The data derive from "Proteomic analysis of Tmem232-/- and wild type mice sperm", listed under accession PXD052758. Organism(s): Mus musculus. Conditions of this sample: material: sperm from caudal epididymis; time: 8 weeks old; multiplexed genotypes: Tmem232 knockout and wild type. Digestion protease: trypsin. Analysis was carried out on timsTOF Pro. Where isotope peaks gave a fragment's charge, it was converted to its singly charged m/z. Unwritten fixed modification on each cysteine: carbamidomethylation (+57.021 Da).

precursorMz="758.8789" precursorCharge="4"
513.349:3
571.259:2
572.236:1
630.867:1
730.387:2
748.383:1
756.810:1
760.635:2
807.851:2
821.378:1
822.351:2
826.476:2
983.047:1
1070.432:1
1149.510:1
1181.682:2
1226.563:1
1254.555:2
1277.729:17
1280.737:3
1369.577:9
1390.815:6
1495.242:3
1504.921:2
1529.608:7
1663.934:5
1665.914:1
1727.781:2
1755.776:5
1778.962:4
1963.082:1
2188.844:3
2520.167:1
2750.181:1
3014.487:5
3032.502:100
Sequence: DGSASGTTLLEALDCILPPTRPTDKPLR, carrying a calcium ion in place of two protons (+37.947 Da) at an undetermined site (prob. 40%)
Fragment ions:
- y4, 513.35
- y7, 826.48
- b11, 1070.43
- a13, 1226.56
- b13, 1254.56
- y11, 1277.73
- b14, 1369.58
- y12, 1390.82
- b15, 1529.61
- y14, 1663.93
- a17, 1727.78
- b17, 1755.78
- y15, 1778.96
- y17, 1963.08
- b24, 2520.17
- prec, 3032.50